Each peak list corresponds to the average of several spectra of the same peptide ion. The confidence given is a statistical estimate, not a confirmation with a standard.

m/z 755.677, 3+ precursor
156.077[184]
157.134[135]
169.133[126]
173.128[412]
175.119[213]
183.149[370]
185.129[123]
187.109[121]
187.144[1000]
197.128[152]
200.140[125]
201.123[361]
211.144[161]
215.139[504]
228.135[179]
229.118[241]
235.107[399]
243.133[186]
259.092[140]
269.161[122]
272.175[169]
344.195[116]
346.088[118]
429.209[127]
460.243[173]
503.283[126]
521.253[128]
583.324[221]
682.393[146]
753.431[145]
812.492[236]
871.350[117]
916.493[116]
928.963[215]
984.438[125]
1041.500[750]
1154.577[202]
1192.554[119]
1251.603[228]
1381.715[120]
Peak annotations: 156.077 -> y1 +H, 269.161 -> y2 +L, 583.324 -> y5 +SQV, 682.393 -> y6 +V, 753.431 -> y7 +A, 916.493 -> y8 +Y, 243.133 -> b2 +LE, 215.139 -> a2
Candidate: LEDTGMGEQMQEYAVSQVLH
Est. probability: 90%
Mods: none
Calculated mass: 2264.0089 Da
Intensity explained: 18%
Protein match: Glyoxylate/hydroxypyruvate reductase A (ghrA, P75913)
Location: 90-109
Organism: Escherichia coli
Residues whose order the peaks leave open: L1-E2, D3-E12, S16-V18

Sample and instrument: Species of origin: Escherichia coli. Fragmentation used: HCD.